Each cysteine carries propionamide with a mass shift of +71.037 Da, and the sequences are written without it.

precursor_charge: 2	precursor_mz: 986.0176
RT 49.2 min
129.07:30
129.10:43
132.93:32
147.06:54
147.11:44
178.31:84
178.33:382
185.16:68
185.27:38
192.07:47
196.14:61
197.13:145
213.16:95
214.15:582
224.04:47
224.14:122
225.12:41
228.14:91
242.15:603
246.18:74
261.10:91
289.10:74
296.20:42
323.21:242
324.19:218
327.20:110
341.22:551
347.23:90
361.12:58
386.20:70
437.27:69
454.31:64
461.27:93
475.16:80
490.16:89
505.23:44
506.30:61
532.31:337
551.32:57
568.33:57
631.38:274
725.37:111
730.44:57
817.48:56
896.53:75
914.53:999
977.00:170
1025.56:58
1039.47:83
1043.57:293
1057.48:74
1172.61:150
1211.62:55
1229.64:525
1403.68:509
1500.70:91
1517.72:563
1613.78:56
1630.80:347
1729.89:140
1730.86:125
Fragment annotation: y1 +K 147.11, y2 +V 246.18, y3 +T 347.23, y4 +N 461.27, y5 +A 532.31, y6 +V 631.38, y7 +V 730.44, y8 +S 817.48, y9 +P 914.53, y10 +E 1043.57, y11 +E 1172.61, y12 +G 1229.64, y13 +C 1403.68, y14 +N 1517.72, y15 +L 1630.80, y16 +V 1729.89, b2 +QI 242.15, b3 +V 341.22, b4 +L 454.31, y1-H2O 129.10, y9-H2O 896.53, y10-H2O 1025.56, y12-H2O 1211.62, y14-NH3 1500.70, y15-NH3 1613.78, b2-H2O 224.14, b2-NH3 225.12, b3-H2O 323.21, b3-NH3 324.19, b4-NH3 437.27, b5-NH3 551.32, b6-NH3 725.37, b9-H2O 1039.47, a2 214.15, precursor-H2O(2+) 977.00, int(IV-CO) 185.16, int(IV) 213.16, int(LN) 228.14, int(NC-CO) 261.10, int(NC) 289.10, int(VLN) 327.20, int(CGE) 361.12, int(VANT) 386.20, int(NCGE) 475.16, int(CGEE) 490.16
Match: QIVLNCGEEPSVVANTVK
Conf.: 99%
PTMs: only the fixed ones
Chemical formula: C84H143N23O29S
Monoisotopic mass: 1970.0143 Da
Error: +3.2 ppm
Matched intensity: 87%
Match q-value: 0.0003
Observed mass: 1970.021 Da
Order taken from the database: Q1-I2

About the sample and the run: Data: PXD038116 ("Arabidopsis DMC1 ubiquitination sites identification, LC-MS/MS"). Recorded for this sample: organism: Arabidopsis thaliana; material: recombinant DMC1 protein purified from Escherichia coli; treatment: in vitro ubiquitination assay. The digestion used trypsin. Spectrometer: Orbitrap Fusion Lumos.